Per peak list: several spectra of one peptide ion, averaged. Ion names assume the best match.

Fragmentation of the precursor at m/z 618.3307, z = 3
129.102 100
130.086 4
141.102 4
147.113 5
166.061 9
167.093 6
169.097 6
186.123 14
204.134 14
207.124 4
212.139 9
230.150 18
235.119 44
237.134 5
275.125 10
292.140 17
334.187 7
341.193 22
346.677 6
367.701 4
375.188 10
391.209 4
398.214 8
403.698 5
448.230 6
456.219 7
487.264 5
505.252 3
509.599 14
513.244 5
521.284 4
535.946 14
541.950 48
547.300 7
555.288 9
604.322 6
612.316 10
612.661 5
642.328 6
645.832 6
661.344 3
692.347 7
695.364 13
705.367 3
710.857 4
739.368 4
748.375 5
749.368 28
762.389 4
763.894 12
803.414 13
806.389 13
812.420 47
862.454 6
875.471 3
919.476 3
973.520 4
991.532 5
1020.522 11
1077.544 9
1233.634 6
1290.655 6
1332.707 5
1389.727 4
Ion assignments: 129.102 -> y1-18, 130.086 -> y1-17, 147.113 -> y1, 186.123 -> y2-18, 204.134 -> y2, 207.124 -> internal PH-28, 212.139 -> b2-18, 230.150 -> b2, 235.119 -> internal PH, 237.134 -> internal HV, 334.187 -> internal PHV, 341.193 -> y3, 346.677 -> y6^2, 375.188 -> y7^2, 448.230 -> internal PHVN, 456.219 -> y4, 487.264 -> b9-18^2, 509.599 -> y14^3, 541.950 -> y15^3, 547.300 -> internal PHVNV, 555.288 -> y5, 604.322 -> internal PHVNVG, 612.661 -> precursor-17^3, 645.832 -> y12^2, 692.347 -> y6, 695.364 -> y13^2, 749.368 -> y7, 763.894 -> y14^2, 803.414 -> y15-18^2, 812.420 -> y15^2, 862.454 -> y8, 973.520 -> b9-18, 991.532 -> b9, 1020.522 -> y9, 1077.544 -> y10, 1290.655 -> y12, 1389.727 -> y13
Candidates, best first:
  TKPHVNVGT[+57.0215]IGHVDHGK (almost certain)
PTMs: carbamidomethylation on T9 | Chemical formula: C80H129N27O24 | Theoretical neutral mass: 1851.9704 Da | Order taken from the database: T1-K2, N6-V7

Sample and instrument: The analysed material came from Escherichia coli. Fragmented using HCD.